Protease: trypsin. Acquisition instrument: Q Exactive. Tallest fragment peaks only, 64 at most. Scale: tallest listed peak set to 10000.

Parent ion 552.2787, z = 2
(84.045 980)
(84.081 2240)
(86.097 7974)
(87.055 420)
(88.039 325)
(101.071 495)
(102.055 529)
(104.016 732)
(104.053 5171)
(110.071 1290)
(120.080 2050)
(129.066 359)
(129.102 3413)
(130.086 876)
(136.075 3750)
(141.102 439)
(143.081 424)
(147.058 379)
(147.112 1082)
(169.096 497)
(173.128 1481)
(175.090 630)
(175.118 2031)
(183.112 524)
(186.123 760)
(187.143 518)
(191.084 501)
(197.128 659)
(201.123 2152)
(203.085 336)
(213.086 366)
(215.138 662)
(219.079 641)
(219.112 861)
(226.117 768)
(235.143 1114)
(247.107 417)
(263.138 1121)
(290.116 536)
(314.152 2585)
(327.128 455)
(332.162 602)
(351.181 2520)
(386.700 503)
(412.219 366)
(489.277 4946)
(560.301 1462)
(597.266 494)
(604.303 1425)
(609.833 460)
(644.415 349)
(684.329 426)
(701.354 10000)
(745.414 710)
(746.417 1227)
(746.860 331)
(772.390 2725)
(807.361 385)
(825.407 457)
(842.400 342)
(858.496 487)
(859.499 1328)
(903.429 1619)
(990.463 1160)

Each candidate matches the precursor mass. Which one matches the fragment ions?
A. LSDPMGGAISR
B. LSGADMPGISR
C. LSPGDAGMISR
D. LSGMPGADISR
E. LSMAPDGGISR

E; LSMAPDGGISR.

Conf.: secure, 99%
Assigned peaks: 86.097 (Imm-L/I), 88.039 (Imm-D), 104.053 (Imm-M), 141.102 (int. AP-28), 169.096 (int. AP), 173.128 (a2), 175.090 (int. MA-28), 175.118 (y1), 183.112 (b2-18), 191.084 (int. SM-28), 201.123 (b2), 203.085 (int. MA), 213.086 (int. PD), 219.079 (int. SM), 290.116 (int. SMA), 314.152 (b3-18), 327.128 (int. PDGG), 332.162 (b3), 351.181 (y7^2), 386.700 (y8^2), 489.277 (y5), 597.266 (b6-18), 604.303 (y6), 684.329 (y7-17), 701.354 (y7), 772.390 (y8), 842.400 (b9), 903.429 (y9), 990.463 (y10)